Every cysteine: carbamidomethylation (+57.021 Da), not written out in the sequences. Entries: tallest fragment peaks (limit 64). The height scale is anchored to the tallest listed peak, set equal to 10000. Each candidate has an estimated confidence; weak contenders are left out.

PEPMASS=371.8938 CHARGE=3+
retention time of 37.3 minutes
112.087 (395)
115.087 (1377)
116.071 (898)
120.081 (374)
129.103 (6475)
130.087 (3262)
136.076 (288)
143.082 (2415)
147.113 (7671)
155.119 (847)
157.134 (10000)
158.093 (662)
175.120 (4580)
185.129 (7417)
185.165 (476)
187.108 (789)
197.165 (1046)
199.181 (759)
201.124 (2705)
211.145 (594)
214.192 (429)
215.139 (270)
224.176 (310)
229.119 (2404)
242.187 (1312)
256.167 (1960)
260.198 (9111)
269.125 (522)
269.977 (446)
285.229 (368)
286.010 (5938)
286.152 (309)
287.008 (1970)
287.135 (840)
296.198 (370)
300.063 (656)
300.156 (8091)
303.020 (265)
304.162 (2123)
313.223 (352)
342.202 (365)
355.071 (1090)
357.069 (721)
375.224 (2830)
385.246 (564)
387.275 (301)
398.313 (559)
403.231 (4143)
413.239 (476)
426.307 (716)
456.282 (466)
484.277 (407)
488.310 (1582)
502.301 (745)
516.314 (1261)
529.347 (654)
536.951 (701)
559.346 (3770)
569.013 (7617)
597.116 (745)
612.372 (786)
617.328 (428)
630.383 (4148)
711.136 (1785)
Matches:
1. KIALADVVER: 0.99
Modifications: none
Formula: C49H88N14O15
Matched intensity: 22%
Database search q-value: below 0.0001
From protein: RNA-binding protein KhpB N-terminal domain-containing protein (HMPREF9195_00322, A0AA87TH49)
Location: 130-139
Precursor neutral mass: 1112.660 Da
Residues the ladder does not order: K1-I2
Fragment matches:
112.087 (395) <imm. R-NH3>
115.087 (1377) <?>
116.071 (898) <?>
120.081 (374) <?>
129.103 (6475) <?>
130.087 (3262) <?>
136.076 (288) <?>
143.082 (2415) <?>
147.113 (7671) <?>
155.119 (847) <?>
157.134 (10000) <?>
158.093 (662) <y1-NH3>
175.120 (4580) <y1>
185.129 (7417) <?>
185.165 (476) <?>
187.108 (789) <?>
197.165 (1046) <?>
199.181 (759) <?>
201.124 (2705) <?>
211.145 (594) <?>
214.192 (429) <a2>
215.139 (270) <?>
224.176 (310) <b2-H2O>
229.119 (2404) <?>
242.187 (1312) <b2>
256.167 (1960) <?>
260.198 (9111) <?>
269.125 (522) <?>
269.977 (446) <?>
285.229 (368) <a3>
286.010 (5938) <?>
286.152 (309) <y2-H2O>
287.008 (1970) <?>
287.135 (840) <y2-NH3>
296.198 (370) <b3-NH3>
300.063 (656) <?>
300.156 (8091) <int(LAD)>
303.020 (265) <?>
304.162 (2123) <y2>
313.223 (352) <b3>
342.202 (365) <?>
355.071 (1090) <?>
357.069 (721) <?>
375.224 (2830) <?>
385.246 (564) <?>
387.275 (301) <?>
398.313 (559) <a4>
403.231 (4143) <y3>
413.239 (476) <?>
426.307 (716) <b4>
456.282 (466) <?>
484.277 (407) <y9-H2O++>
488.310 (1582) <?>
502.301 (745) <y4>
516.314 (1261) <?>
529.347 (654) <?>
536.951 (701) <?>
559.346 (3770) <?>
569.013 (7617) <?>
597.116 (745) <?>
612.372 (786) <b6>
617.328 (428) <y5>
630.383 (4148) <?>
711.136 (1785) <?>
Further peaks fit a co-eluting peptide: LAALDIK (2+), giving y1 147.113; b2 185.129; b3 256.167; y2 260.198; y3 375.224; y4 488.310; y5 559.346; y6 630.383

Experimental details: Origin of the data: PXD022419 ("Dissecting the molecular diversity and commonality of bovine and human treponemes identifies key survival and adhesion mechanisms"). Conditions of this sample: material: cell pellet. The protease used was trypsin. Acquisition instrument: Q Exactive.